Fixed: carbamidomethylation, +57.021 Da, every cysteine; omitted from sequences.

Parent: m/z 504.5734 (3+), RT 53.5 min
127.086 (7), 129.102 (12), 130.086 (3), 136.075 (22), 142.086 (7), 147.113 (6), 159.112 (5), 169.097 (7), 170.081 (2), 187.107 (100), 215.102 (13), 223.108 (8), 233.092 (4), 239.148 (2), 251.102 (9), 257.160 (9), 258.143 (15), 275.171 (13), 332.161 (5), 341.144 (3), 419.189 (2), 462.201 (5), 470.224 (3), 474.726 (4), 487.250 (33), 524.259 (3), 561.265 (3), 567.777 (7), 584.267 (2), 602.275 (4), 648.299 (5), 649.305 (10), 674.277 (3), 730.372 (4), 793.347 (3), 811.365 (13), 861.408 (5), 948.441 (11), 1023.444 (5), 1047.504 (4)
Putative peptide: DVYSVSMKDPDQK
Assignment confidence: firm
Monoisotopic mass: 1510.6974 Da | Precursor mass error: +0.7 ppm | Matched intensity: 82% | Bonds covered: 10 of 12 | Protein's organism: Bacillus atrophaeus | Order not shown by the fragments: D1-V2, P10-D11
Annotated peaks:
- y1-18, 129.102
- y1-17, 130.086
- Imm-Y, 136.075
- y1, 147.113
- a2, 187.107
- b2, 215.102
- YS-28 internal, 223.108
- YS-18 internal, 233.092
- YS internal, 251.102
- y2-18, 257.160
- y2-17, 258.143
- y2, 275.171
- PDQ internal, 341.144
- SMKD internal, 462.201
- y4-17, 470.224
- y8^2+, 474.726
- y4, 487.250
- y9^2+, 524.259
- y10^2+, 567.777
- y5-18, 584.267
- y5, 602.275
- y11^2+, 649.305
- y6, 730.372
- y7, 861.408
- y8, 948.441
- y9, 1047.504

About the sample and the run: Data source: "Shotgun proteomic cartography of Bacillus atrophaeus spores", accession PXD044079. Sample: Bacillus atrophaeus ATCC 9372. The sample: strain: ATCC 9372; material: spores; extract: SDS-PAGE single band, trypsin digest. Cleavage enzyme: trypsin. Spectra were acquired on Q Exactive HF.